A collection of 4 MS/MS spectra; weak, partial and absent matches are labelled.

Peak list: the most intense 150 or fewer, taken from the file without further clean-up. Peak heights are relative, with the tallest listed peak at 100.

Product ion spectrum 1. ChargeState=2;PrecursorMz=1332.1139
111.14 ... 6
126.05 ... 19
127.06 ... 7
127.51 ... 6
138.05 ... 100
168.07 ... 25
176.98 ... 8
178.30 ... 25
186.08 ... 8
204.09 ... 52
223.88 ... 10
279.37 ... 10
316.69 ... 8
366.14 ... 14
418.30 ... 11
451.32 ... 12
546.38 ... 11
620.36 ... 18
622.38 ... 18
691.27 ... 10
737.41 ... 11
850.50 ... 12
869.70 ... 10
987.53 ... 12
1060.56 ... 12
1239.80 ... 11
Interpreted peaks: -
Top hit: unknown
Precursor neutral mass: 2662.213 Da

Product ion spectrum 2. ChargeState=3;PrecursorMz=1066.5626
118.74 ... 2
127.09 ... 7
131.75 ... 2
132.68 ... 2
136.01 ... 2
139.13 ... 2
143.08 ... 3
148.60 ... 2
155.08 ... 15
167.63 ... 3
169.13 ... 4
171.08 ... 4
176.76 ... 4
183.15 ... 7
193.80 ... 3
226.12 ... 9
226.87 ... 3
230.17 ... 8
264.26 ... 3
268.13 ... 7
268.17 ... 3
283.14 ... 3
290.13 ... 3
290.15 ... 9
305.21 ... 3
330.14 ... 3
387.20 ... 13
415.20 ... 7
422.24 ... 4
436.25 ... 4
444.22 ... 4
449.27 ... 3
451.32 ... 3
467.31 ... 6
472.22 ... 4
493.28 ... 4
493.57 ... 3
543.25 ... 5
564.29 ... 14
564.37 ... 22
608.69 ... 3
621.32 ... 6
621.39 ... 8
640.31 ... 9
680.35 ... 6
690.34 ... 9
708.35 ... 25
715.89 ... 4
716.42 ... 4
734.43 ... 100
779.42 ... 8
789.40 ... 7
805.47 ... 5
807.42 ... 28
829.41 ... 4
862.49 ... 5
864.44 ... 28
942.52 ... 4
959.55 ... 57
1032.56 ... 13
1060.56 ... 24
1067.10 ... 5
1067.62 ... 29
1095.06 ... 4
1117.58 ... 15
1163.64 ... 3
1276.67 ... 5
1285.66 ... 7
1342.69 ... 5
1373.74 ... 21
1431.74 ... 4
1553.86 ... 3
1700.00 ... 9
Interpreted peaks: -
Top hit: no peptide assigned
Precursor neutral mass: 3196.666 Da

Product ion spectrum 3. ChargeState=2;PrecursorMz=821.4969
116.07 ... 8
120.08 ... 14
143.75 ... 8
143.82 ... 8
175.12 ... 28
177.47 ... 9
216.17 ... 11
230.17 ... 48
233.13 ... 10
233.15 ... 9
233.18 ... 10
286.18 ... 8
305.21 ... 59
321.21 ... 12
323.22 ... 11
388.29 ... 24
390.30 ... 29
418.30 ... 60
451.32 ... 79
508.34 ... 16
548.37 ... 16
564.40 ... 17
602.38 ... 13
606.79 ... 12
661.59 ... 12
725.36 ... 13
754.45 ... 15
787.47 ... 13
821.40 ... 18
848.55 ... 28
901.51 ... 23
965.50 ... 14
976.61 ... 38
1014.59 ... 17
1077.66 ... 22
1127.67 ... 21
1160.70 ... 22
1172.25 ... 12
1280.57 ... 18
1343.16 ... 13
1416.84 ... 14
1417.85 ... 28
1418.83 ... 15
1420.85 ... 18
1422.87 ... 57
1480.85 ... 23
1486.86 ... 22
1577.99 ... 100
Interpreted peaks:
305.21  cleaved tag
390.30  a1
418.30  b1
451.32  y1
564.40  y2
602.38  b3-CH4SO
787.47  b6-CH4SO
848.55  y5
901.51  b7-CH4SO
965.50  b7
976.61  y7
1014.59  b8-CH4SO
1077.66  y8
1127.67  b9-CH4SO
1160.70  y9-CH4SO
Top hit: (+304.21)-LM(+15.99)TGAGNILK(+304.21)
Confidence: probable
Error: +0.7 ppm
Precursor neutral mass: 1640.979 Da

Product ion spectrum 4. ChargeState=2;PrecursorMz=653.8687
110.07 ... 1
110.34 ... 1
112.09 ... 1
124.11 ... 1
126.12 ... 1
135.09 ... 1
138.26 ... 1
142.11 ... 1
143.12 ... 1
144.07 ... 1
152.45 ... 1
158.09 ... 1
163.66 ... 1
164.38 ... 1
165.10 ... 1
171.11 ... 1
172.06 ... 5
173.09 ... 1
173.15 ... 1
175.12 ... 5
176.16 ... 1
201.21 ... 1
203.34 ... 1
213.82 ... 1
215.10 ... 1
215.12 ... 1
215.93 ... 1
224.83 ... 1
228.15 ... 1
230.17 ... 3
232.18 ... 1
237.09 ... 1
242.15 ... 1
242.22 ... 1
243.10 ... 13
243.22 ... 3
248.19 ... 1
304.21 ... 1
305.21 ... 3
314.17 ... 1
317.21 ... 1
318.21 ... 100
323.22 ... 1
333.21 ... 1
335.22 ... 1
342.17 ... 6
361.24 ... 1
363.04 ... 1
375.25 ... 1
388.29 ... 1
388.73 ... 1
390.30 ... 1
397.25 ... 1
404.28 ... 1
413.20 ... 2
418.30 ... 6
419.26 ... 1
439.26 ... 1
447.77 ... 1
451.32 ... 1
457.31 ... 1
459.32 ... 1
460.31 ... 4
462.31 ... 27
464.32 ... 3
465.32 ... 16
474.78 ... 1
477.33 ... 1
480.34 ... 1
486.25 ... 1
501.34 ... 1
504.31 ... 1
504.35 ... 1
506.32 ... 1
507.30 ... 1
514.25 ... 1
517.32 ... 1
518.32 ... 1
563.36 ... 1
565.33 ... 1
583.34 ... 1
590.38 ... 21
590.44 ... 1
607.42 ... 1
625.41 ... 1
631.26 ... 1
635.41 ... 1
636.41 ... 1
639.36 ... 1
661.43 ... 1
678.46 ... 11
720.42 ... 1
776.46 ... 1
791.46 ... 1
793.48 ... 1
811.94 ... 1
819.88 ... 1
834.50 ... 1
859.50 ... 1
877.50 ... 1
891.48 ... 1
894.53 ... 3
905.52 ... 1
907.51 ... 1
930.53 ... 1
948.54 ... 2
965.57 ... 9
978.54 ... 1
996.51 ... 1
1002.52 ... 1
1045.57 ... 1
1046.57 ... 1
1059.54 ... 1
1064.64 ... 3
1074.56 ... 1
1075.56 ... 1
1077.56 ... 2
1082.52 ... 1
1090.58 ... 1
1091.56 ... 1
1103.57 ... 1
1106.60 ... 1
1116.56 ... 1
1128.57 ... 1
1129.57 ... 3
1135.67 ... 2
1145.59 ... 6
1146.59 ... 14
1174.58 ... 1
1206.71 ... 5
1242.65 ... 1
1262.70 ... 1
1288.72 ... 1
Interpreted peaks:
112.09  immonium R-NH3
126.12  reporter
144.07  a1
172.06  b1
305.21  cleaved tag
314.17  a3
342.17  b3
388.73  y4-NH3++
397.25  y4++
413.20  b4
439.26  y5-NH3++
447.77  y5++
451.32  y1
474.78  y6-NH3++
514.25  b5
776.46  y4-NH3
793.48  y4
877.50  y5-NH3
894.53  y5
948.54  y6-NH3
965.57  y6
1135.67  y8
Top hit: (+42.01)-EGLATARDK(+304.21)
Confidence: outside chance
Next best: (+42.01)-EGALTARDK(+304.21) - outside chance
Precursor neutral mass: 1305.723 Da

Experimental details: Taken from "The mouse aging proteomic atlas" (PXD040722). The biological material was derived from Mus musculus. The proteins were cleaved with trypsin. Mass spectrometer used: Orbitrap Fusion Lumos.